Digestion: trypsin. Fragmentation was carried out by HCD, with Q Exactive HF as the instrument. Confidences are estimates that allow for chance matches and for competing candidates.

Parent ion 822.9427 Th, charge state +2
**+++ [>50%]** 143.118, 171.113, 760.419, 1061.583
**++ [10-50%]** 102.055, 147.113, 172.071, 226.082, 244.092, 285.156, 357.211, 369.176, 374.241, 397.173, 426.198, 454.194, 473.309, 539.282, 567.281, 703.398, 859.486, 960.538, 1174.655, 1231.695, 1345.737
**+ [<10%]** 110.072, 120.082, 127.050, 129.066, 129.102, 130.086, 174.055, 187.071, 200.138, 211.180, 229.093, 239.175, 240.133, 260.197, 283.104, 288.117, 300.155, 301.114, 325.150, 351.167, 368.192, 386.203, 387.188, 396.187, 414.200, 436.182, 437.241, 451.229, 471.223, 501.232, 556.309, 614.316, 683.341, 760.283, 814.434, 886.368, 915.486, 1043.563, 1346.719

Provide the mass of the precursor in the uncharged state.
The m/z less the proton mass (1.00728), all multiplied by 2, is 1643.871 Da.

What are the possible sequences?
1. GLENGLTTVGTEVNIK, 0.99

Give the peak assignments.
| m/z | ion |
|---|---|
| 102.055 | imm. E |
| 129.102 | y1-H2O |
| 130.086 | y1-NH3 |
| 143.118 | a2 |
| 147.113 | y1 |
| 171.113 | b2 |
| 172.071 | int(NG) |
| 226.082 | int(EN-H2O) |
| 244.092 | int(EN) |
| 260.197 | y2 |
| 283.104 | int(ENG-H2O) |
| 285.156 | int(NGL) |
| 288.117 | int(GTE) |
| 300.155 | b3 |
| 301.114 | int(ENG) |
| 357.211 | y3-NH3 |
| 374.241 | y3 |
| 386.203 | a4 |
| 387.188 | int(VGTE) |
| 396.187 | b4-H2O |
| 397.173 | b4-NH3 |
| 414.200 | b4 |
| 454.194 | b5-NH3 |
| 471.223 | b5 |
| 473.309 | y4 |
| 567.281 | b6-NH3 |
| 703.398 | y6 |
| 760.419 | y7 |
| 814.434 | prec-NH3++ |
| 859.486 | y8 |
| 960.538 | y9 |
| 1043.563 | y10-H2O |
| 1061.583 | y10 |
| 1174.655 | y11 |
| 1231.695 | y12 |
| 1345.737 | y13 |

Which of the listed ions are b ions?
b2, b3, b4 and b5.

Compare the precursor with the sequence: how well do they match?
Taking 822.9438 as the calculated m/z, the error equals -1.3 ppm.

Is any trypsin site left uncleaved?
Zero missed sites.

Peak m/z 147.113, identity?
m/z 147.113 is assigned as y1, that is, the last residue (K), charge 1+.